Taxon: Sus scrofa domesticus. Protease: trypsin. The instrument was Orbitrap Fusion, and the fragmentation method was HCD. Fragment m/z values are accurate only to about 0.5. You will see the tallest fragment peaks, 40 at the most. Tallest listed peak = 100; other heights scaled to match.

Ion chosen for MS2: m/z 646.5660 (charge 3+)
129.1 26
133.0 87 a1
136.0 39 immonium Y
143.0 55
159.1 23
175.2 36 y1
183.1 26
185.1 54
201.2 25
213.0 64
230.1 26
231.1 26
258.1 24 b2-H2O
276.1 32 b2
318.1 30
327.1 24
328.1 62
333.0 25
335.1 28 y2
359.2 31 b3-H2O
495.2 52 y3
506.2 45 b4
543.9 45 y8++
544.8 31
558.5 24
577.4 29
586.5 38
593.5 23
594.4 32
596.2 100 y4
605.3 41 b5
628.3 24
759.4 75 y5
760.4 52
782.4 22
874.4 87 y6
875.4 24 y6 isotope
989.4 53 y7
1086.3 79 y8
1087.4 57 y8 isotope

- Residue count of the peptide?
  Its length is 15 residues.

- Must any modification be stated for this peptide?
  Yes; carbamidomethylation on C1, carbamidomethylation on C7, carbamidomethylation on C13 and carbamidomethylation on C14.

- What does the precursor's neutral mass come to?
  By the relation M = (m/z − 1.00728) × 3, M is 1936.676 Da.

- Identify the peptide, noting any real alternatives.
  C(cam)DTEVSC(cam)PDDYTC(cam)C(cam)R - near certain, 99%

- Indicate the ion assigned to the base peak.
  You are looking at y4 at m/z 596.2, which corresponds to the last 4 residues (TCCR), charge 1+.

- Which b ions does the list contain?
  b2, b4 and b5.

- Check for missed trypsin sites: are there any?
  There are none.

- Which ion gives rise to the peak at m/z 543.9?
  m/z 543.9: y8++, the last 8 residues (PDDYTCCR), charge 2+.